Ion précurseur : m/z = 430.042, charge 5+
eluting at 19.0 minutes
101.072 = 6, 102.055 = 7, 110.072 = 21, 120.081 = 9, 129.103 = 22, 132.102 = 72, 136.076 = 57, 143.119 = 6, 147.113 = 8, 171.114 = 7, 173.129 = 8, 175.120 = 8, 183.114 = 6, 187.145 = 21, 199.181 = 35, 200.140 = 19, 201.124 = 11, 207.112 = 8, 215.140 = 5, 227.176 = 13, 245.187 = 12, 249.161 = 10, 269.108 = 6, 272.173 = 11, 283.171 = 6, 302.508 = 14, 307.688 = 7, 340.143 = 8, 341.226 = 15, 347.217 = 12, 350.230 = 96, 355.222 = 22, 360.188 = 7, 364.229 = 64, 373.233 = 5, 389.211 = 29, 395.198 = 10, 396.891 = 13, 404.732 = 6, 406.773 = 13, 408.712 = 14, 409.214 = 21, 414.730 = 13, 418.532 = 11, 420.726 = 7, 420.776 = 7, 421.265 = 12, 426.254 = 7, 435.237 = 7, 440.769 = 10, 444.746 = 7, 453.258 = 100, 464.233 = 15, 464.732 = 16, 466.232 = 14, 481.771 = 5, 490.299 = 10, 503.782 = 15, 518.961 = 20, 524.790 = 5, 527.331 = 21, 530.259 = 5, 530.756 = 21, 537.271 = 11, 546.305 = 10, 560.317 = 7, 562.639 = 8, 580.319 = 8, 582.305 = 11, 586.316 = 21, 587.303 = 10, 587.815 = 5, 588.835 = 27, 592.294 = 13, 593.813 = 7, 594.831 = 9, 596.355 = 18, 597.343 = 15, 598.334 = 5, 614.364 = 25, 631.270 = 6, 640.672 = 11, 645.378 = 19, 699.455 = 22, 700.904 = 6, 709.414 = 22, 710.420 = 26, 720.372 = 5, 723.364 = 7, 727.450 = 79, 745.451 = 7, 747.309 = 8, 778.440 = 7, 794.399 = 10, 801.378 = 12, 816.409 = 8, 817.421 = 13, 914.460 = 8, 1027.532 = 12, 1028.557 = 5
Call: ILYAMHQLGLTPDRPHRK
Estimated confidence: firm
Alternative assignments: -
Modified residues: none | Molecular formula: C96H156N30O24S | Calculated monoisotopic mass: 2145.1629 Da | Cleavages seen: 13 of 17 | Observed mass: 2145.174 Da
What each peak is: 101.072: immonium Q, 110.072: immonium H, 129.103: y1-H2O+, 136.076: immonium Y, 147.113: y1+, 199.181: a2+, 227.176: b2+, 302.508: y7+++, 340.143: int AMH, 347.217: y5++, 404.732: y6++, 444.746: y7-NH3++, 453.258: y7++, 503.782: y8++, 518.961: y13+++, 560.317: y9++, 562.639: y14+++, 580.319: y10-NH3++, 586.316: y15+++, 588.835: y10++, 640.672: y16+++, 645.378: y11++, 709.414: y12++, 1027.532: b9+

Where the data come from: The material is from Desulfofundulus sp. TPOSR. Sample details: strain: TPOSR (DSM 110707); genome: GCF_011393055.1; material: cells; treatment: lactate (20 mM) as electron donor; time: mid-exponential phase. Protease: trypsin. Spectra were acquired by HCD fragmentation; the instrument was Orbitrap Exploris 480.